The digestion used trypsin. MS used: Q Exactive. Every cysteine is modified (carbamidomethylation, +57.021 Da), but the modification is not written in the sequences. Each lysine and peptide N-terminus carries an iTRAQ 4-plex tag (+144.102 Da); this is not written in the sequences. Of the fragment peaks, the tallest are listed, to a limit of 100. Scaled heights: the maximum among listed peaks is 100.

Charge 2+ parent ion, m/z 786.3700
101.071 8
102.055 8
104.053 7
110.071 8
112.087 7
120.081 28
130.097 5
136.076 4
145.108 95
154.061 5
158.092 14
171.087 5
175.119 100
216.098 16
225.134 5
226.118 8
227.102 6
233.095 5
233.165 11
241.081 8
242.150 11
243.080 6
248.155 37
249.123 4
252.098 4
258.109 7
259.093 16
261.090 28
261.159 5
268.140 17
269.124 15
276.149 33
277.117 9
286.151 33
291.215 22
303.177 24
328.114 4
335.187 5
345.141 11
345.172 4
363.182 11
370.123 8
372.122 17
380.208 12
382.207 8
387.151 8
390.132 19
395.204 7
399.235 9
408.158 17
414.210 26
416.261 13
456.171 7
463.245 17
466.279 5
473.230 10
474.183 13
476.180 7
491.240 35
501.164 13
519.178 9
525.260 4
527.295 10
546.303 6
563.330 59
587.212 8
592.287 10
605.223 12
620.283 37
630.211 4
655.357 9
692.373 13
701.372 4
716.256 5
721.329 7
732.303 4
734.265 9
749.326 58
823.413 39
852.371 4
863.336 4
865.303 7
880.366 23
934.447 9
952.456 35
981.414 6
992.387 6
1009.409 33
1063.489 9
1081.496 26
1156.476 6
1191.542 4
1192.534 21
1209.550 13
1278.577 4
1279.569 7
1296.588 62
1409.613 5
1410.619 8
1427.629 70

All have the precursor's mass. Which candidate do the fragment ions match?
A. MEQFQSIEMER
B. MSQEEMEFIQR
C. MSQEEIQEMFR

B, sequence MSQEEMEFIQR. Series b and y, matched ions: 3 for A, 18 for B and 11 for C.

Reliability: very strong
Fragment matches: {"y1": 175.12, "cleaved tag": 145.11, "y10": 1296.59, "y4": 563.33, "b5": 749.33, "y6": 823.41, "a1": 248.16, "b4": 620.28, "y7": 952.46, "b3": 491.24, "b7": 1009.41, "y2-NH3": 286.15, "b1": 276.15, "internal EM": 261.09, "imm. F": 120.08, "y8": 1081.50, "y2": 303.18, "b6": 880.37, "y9-NH3": 1192.53, "internal EEM": 390.13, "a3": 463.25, "internal MEF": 408.16, "internal EEM-H2O": 372.12, "internal SQ": 216.10, "internal EE": 259.09, "y1-NH3": 158.09, "internal SQEE": 474.18, "y3": 416.26, "y9": 1209.55, "y5": 692.37, "b2": 363.18, "internal FI-CO": 233.17, "internal IQ": 242.15, "internal SQE": 345.14, "a4": 592.29, "b3-H2O": 473.23, "y8-H2O": 1063.49, "y7-H2O": 934.45, "internal EF": 277.12, "internal EEME": 519.18, "y3-NH3": 399.24, "internal EE-H2O": 241.08, "imm. E": 102.06, "imm. Q": 101.07, "internal QEE": 387.15, "imm. R-NH3": 112.09, "y10-NH3": 1279.57, "internal QE": 258.11, "imm. M": 104.05, "a5": 721.33, "b8": 1156.48, "b7-NH3": 992.39, "internal EM-H2O": 243.08, "a7": 981.41, "y4-NH3": 546.30, "internal EM-CO": 233.10, "internal FI": 261.16, "a2": 335.19, "b5-NH3": 732.30, "b2-H2O": 345.17, "a6": 852.37, "b6-NH3": 863.34, "y10-H2O": 1278.58, "y9-H2O": 1191.54, "internal EF-CO": 249.12}